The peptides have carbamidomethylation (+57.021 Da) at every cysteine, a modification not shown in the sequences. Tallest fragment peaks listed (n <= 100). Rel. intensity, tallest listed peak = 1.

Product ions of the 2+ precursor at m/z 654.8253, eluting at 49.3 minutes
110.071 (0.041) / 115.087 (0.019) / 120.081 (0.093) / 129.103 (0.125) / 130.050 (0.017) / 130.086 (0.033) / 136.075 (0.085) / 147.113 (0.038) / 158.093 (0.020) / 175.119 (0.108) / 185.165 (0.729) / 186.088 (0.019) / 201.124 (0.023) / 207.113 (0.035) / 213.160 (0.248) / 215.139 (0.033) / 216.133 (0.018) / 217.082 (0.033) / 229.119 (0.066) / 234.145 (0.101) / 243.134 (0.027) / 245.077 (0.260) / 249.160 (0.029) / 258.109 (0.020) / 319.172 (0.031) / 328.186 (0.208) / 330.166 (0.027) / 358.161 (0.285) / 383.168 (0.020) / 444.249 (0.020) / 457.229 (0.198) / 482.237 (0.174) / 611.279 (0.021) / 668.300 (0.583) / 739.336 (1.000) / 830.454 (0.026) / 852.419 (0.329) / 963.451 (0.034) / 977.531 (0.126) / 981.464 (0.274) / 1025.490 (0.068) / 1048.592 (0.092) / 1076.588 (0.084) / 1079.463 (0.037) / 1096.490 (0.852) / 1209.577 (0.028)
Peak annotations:
- y7, 739.34
- y10, 1096.49
- a2, 185.17
- y6, 668.30
- y8, 852.42
- int(IDE), 358.16
- y9, 981.46
- int(DE), 245.08
- b2, 213.16
- b3, 328.19
- b4, 457.23
- y4, 482.24
- y1, 175.12
- Y immonium, 136.08
- int(ID), 229.12
- y10-NH3, 1079.46
- y9-H2O, 963.45
- int(EI-CO), 215.14
- int(DE-CO), 217.08
- y3, 319.17
- y11, 1209.58
- int(EI), 243.13
- int(ID-CO), 201.12
- y5, 611.28
- int(AGE), 258.11
- y1-NH3, 158.09
Candidate peptides:
1. VIDEIAGEYSGR, probability 99%
Mods: none; Theoretical neutral mass: 1307.6357 Da; Explained intensity: 85%; Bonds covered: 10 of 11; Measured neutral mass: 1307.636 Da; Stretches of unproven order: S10-G11

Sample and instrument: Source species: Solanum lycopersicum. Sample conditions: strain: Micro-Tom; material: stamens from 10 mm floral buds. Enzyme used for proteolysis: trypsin. Instrument: Q Exactive.